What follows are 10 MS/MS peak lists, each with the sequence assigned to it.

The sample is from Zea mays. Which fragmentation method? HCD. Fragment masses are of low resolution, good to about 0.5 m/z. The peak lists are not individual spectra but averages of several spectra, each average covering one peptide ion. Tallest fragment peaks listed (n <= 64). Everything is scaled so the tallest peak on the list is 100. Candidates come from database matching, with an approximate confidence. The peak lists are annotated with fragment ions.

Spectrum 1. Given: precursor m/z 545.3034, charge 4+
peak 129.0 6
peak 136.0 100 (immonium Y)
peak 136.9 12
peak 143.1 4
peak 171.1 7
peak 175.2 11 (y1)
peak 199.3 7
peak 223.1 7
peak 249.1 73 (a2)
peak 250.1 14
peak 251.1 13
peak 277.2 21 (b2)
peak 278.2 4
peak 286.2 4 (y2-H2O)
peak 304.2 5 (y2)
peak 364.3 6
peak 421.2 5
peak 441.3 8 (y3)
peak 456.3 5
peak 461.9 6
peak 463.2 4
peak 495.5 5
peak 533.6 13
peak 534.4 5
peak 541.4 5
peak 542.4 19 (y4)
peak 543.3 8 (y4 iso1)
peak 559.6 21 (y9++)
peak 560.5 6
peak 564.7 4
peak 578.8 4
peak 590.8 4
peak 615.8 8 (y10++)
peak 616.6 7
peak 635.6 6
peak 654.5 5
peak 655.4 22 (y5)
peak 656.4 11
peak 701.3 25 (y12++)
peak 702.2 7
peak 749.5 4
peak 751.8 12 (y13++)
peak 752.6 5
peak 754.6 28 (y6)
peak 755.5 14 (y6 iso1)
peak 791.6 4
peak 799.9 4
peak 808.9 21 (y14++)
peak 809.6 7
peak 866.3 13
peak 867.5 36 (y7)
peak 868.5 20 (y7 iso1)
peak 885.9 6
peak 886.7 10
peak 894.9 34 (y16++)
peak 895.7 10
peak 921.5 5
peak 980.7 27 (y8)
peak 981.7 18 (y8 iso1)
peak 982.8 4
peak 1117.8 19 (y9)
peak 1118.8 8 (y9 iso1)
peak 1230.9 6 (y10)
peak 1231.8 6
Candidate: YLLGDN[Deamidated]TGILHLLVLTHER
Probability correct: 0.99
Modifications: deamidation on N6; Molecular formula: C99H160N26O29

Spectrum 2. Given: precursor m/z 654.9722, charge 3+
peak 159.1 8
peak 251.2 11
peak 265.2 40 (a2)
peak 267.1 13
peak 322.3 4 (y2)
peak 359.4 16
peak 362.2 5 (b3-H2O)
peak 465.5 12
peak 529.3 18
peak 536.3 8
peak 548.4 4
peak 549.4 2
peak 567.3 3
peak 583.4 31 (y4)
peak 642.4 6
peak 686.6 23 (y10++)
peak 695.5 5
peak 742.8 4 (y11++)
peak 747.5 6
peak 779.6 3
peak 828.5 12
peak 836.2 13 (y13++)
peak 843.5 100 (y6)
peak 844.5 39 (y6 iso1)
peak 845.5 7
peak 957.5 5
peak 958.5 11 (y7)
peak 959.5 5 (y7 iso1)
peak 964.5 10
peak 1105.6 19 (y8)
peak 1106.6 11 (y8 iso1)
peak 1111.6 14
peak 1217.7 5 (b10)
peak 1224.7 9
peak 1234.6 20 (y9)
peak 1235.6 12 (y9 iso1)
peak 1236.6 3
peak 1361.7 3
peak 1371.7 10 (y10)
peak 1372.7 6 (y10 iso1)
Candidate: YESVIHEFDPYFNFR
Probability correct: 0.99
Modifications: none; Molecular formula: C94H123N21O26

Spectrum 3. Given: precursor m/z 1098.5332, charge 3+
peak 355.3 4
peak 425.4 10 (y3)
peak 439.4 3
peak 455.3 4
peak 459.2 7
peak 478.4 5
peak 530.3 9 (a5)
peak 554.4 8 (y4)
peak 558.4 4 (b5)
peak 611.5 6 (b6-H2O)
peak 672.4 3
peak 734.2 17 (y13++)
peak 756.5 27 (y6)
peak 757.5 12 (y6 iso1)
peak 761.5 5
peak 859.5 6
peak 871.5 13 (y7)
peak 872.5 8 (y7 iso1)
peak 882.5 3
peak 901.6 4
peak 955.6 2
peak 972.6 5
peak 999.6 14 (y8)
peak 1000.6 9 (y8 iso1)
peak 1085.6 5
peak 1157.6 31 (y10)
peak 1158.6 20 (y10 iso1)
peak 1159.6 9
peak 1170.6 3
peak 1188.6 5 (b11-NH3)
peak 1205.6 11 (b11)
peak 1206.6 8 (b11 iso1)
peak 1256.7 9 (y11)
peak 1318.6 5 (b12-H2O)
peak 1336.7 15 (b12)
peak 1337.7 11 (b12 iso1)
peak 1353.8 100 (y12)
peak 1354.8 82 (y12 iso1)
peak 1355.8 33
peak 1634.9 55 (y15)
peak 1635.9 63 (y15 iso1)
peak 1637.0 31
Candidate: VSLEEAMNTDDMPLIPALPVSAQDAMEIHR
Probability correct: 0.90
Modifications: none; Molecular formula: C140H229N37O48S3

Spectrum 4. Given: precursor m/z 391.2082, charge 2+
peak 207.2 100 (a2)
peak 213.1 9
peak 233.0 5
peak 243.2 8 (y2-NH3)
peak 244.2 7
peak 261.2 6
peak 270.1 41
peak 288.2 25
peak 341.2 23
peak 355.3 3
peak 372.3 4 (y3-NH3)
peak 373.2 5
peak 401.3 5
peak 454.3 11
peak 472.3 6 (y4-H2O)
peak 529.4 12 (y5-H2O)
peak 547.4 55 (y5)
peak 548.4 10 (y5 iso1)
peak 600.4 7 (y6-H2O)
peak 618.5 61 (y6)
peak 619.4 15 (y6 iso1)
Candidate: YAGTELK
Probability correct: 0.90
Modifications: none; Molecular formula: C35H56N8O12

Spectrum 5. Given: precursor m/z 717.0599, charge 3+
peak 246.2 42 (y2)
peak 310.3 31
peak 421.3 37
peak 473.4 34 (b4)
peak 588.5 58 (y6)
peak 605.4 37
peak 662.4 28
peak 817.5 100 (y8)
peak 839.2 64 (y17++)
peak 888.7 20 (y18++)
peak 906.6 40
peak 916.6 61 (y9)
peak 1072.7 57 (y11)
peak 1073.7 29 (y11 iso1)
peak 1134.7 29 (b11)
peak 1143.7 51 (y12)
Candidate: YPLVPGHEIAGVVTQVGADVK
Probability correct: 0.90
Modifications: none; Molecular formula: C98H157N25O29

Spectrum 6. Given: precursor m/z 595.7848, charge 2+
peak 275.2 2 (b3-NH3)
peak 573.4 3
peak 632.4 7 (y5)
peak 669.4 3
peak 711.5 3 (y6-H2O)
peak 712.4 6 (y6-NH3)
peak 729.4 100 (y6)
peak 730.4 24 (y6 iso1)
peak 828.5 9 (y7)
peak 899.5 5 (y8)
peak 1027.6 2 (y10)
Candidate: YGAAVPPEC[Carbamidomethyl]AR
Probability correct: 0.99
Modifications: carbamidomethylation on C9; Molecular formula: C51H79N15O16S

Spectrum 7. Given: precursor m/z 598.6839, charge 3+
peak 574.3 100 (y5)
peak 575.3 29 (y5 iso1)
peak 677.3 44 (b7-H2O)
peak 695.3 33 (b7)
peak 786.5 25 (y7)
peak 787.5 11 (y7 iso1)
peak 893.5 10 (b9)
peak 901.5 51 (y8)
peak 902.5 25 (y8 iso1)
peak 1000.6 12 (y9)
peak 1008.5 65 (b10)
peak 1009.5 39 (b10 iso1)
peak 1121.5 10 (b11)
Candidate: VPTPNVSVVDLVINTVK
Probability correct: 0.90
Modifications: none; Molecular formula: C81H140N20O25

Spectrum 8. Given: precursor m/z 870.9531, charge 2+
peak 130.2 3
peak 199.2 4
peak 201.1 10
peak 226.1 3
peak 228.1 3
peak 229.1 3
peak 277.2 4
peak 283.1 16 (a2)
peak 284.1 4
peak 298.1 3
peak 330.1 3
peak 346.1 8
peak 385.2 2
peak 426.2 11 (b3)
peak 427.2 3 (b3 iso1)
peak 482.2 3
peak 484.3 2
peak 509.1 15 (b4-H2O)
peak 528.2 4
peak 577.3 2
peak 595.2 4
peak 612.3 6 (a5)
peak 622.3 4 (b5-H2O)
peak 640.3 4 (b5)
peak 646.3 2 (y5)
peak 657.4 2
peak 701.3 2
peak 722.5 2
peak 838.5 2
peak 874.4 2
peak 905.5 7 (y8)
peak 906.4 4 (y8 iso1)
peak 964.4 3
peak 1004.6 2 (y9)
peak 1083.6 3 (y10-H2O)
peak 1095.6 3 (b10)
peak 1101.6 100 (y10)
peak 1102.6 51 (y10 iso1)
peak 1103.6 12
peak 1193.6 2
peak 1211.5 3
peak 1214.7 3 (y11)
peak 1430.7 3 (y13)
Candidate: YFDTIPVTSAVC[Carbamidomethyl]VLR
Probability correct: 0.99
Modifications: carbamidomethylation on C12; Molecular formula: C79H125N19O23S

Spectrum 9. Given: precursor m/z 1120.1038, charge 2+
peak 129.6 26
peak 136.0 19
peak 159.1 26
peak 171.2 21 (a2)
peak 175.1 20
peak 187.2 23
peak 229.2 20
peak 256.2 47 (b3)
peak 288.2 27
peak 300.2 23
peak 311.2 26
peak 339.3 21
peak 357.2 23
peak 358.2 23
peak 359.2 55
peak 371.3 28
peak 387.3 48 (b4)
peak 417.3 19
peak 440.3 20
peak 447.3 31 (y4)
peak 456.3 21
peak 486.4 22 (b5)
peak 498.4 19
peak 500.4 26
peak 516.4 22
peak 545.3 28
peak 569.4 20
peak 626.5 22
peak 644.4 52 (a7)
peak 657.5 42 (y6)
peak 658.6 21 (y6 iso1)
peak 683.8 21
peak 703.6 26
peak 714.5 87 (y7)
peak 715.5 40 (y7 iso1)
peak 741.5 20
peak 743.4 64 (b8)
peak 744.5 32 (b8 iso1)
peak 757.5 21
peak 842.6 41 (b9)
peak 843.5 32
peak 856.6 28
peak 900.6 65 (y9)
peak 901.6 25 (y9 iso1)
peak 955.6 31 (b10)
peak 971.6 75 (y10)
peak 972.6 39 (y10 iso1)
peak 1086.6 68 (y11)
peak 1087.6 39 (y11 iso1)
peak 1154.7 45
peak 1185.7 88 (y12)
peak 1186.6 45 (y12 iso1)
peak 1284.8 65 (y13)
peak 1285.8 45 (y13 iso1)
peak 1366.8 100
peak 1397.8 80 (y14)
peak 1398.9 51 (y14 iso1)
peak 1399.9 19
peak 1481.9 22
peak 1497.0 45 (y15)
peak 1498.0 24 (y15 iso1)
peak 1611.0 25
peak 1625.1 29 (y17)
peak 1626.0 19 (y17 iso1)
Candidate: VVGMVEGAVLVVDAGEGPLAQTK
Probability correct: 0.99
Modifications: none; Molecular formula: C98H167N25O32S

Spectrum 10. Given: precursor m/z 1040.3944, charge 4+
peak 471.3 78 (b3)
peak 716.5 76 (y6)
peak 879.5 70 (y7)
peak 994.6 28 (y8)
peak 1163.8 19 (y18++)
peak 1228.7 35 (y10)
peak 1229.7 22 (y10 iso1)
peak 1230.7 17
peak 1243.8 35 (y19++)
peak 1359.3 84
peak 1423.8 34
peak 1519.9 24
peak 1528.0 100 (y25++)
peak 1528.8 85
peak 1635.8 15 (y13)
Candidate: YC[Carbamidomethyl]FAWGC[Carbamidomethyl]C[Carbamidomethyl]PLEGATC[Carbamidomethyl]C[Carbamidomethyl]DDHYSC[Carbamidomethyl]C[Carbamidomethyl]PHDYPVC[Carbamidomethyl]NVK
Probability correct: 0.90
Modifications: carbamidomethylation on C2, carbamidomethylation on C7, carbamidomethylation on C8, carbamidomethylation on C15, carbamidomethylation on C16, carbamidomethylation on C22, carbamidomethylation on C23 and carbamidomethylation on C30; Molecular formula: C174H244N48O56S8